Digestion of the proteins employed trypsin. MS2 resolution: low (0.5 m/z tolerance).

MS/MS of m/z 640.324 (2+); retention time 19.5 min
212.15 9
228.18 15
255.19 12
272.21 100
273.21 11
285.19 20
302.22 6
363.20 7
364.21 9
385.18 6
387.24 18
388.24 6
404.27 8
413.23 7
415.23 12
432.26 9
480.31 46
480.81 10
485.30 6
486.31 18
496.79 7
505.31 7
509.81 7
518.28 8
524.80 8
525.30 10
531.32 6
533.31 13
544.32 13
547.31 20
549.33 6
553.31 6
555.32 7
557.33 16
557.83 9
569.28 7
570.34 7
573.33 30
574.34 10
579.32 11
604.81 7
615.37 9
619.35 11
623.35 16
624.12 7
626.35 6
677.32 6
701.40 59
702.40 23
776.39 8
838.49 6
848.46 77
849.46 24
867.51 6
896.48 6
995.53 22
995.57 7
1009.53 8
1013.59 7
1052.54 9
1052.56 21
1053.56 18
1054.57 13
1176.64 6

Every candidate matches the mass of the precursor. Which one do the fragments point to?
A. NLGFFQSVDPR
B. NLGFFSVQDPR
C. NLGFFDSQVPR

Option A, NLGFFQSVDPR. b and y ions with a match: 12 for A, 10 for B and 9 for C.

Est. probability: 0.99
Explained peaks:
228.18,b2
255.19,y2-NH3
272.21,y2
285.19,b3
387.24,y3
388.24,y3 iso1
404.27,a4
415.23,b4-NH3
432.26,b4
486.31,y4
555.32,y5-H2O
573.33,y5
574.34,y5 iso1
579.32,b5
701.40,y6
702.40,y6 iso1
776.39,b7-H2O
848.46,y7
849.46,y7 iso1
995.53,y8
1052.56,y9
1053.56,y9 iso1